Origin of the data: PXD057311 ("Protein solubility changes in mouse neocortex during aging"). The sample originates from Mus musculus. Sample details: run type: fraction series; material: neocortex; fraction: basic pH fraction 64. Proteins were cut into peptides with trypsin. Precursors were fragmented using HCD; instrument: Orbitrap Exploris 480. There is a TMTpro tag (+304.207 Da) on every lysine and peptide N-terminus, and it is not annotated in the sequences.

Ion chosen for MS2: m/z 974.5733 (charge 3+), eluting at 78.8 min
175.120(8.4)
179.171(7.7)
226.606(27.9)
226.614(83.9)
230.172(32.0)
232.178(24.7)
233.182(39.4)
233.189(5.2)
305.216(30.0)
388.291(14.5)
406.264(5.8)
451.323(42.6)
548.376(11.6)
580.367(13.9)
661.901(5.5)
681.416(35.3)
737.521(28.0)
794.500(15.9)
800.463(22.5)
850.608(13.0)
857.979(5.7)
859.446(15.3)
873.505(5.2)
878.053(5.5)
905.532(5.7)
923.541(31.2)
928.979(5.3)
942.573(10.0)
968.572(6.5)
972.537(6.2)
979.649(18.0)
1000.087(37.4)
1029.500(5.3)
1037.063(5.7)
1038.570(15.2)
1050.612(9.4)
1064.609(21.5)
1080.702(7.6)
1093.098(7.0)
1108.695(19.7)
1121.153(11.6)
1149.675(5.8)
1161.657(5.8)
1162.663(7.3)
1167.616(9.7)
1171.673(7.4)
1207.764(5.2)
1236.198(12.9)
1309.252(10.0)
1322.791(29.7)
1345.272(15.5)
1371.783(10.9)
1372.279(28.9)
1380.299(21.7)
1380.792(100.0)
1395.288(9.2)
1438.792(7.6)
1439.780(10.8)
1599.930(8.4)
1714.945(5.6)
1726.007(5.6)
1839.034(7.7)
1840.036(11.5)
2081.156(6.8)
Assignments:
mz,ion
451.323,y1+
1000.087,b9++
681.416,y3+
923.541,y5+
305.216,tag ion
1322.791,b6+
737.521,b1+
800.463,y8++
1064.609,b10++
1108.695,b4+
979.649,b3+
794.500,y4+
1038.570,y6+
580.367,y2+
850.608,b2+
1236.198,b13++
1121.153,b11++
942.573,b8++
1167.616,y7+
1599.930,y8+
1080.702,a4+
1171.673,b12++
1162.663,b12-H2O++
1093.098,y13++
968.572,p-H2O+++
905.532,y5-H2O+
857.979,y9++
1714.945,y9+
661.901,b6++
878.053,b7++
1207.764,b5+
Hits: {"KIEEVDKEDEITEK": "99%"}
Modified residues: only the fixed ones
Chemical formula: C104[13C]28H221N21[15N]8O42
Mass error: +7.9 ppm
Intensity explained: 46%
Protein: Nucleolar protein 58 (Nop58, Q6DFW4)
Position in protein: 444-457
Taxon: Mus musculus
Observed mass: 2920.698 Da
Residues the ladder does not order: none